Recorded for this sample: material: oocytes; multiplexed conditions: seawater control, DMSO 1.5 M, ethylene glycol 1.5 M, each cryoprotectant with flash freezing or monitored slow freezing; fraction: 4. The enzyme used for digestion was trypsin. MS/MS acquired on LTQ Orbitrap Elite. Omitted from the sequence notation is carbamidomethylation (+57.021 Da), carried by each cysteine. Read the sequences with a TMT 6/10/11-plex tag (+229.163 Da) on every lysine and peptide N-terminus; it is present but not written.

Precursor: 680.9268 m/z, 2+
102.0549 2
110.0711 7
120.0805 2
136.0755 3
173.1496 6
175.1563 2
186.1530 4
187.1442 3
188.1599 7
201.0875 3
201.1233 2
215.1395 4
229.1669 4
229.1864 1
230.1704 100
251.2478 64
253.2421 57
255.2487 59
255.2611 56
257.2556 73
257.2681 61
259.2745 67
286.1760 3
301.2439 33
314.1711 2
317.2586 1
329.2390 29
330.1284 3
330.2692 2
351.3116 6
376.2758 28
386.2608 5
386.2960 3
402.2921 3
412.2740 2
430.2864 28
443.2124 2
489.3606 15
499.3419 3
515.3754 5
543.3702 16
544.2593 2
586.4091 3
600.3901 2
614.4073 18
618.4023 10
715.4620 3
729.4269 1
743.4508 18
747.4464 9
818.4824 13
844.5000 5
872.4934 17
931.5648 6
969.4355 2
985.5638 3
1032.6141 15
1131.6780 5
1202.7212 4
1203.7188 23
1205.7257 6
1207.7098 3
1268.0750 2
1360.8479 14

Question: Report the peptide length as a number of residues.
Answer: Number of residues: 8.

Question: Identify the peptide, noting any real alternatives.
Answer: VTLAEELK
Assignment confidence: near certain, 99%
Also possible: -

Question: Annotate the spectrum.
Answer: [(102.05, "immonium E"), (230.17, "intact tag"), (286.18, "internal TLA"), (301.24, "a1"), (314.17, "internal LAE"), (329.24, "b1"), (330.13, "internal AEE"), (376.28, "y1"), (402.29, "a2"), (412.27, "b2-H2O"), (430.29, "b2"), (443.21, "internal LAEE"), (489.36, "y2"), (515.38, "a3"), (543.37, "b3"), (586.41, "a4"), (600.39, "y3-H2O"), (614.41, "b4"), (618.40, "y3"), (743.45, "b5"), (747.45, "y4"), (818.48, "y5"), (844.50, "a6"), (872.49, "b6"), (931.56, "y6"), (1032.61, "y7"), (1360.85, "p")]

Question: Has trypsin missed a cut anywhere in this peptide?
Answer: No.

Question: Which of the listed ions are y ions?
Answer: y1, y2, y3, y4, y5, y6 and y7.

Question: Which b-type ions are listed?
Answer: b1, b2, b3, b4, b5 and b6.